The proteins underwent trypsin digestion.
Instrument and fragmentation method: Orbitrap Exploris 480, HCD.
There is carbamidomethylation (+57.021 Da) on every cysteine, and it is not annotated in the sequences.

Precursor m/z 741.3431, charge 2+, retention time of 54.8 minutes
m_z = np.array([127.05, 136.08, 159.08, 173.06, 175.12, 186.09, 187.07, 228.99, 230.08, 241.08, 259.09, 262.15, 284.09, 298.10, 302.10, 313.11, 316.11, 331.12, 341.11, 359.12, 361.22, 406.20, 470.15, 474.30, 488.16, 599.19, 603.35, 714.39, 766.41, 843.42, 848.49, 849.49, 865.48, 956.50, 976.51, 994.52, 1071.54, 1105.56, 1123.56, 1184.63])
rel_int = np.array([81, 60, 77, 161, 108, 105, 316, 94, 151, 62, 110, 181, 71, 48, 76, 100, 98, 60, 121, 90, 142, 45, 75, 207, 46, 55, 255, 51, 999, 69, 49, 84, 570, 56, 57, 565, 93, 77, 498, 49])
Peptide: unknown